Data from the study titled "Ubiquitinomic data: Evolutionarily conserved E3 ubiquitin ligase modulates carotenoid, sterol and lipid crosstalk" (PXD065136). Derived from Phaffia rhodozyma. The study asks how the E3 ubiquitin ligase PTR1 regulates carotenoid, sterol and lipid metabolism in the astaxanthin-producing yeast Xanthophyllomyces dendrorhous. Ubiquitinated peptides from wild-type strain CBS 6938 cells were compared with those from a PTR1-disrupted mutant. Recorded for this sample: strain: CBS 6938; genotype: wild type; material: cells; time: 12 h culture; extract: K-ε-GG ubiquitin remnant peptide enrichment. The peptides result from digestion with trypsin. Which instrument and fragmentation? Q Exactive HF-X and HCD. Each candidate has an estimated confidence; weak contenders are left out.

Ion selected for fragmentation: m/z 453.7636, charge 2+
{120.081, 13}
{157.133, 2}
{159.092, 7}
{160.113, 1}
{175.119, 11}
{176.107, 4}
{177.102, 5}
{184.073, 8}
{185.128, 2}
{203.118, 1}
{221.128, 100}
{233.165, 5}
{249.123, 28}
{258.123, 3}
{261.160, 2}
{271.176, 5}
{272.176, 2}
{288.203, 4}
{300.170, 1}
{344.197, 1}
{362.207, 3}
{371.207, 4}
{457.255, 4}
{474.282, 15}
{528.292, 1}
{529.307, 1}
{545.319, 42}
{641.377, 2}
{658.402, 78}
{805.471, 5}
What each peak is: 120.08 imm F, 157.13 internal-LA-CO, 159.09 imm W, 175.12 y1, 185.13 internal-LA, 221.13 a2, 233.17 internal-FL-CO, 249.12 b2, 258.12 internal-AW, 261.16 internal-FL, 271.18 y2-NH3, 272.18 internal-WL-CO, 288.20 y2, 300.17 internal-WL, 344.20 b3-H2O, 362.21 b3, 371.21 internal-LAW, 457.26 y3-NH3, 474.28 y3, 528.29 y4-NH3, 545.32 y4, 641.38 y5-NH3, 658.40 y5, 805.47 y6
Peptide candidates: {"TFLAWLR": 0.99}
PTMs: none; Theoretical neutral mass: 905.5123 Da; Precursor error: +0.4 ppm; Share of listed intensity explained: 94%; Bond coverage: 6 of 6; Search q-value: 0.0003; Protein match: DUF202 domain-containing protein (A0A0F7SIG3); Location: 99-105; Taxon: Phaffia rhodozyma; Observed mass: 905.513 Da; Stretches of unproven order: none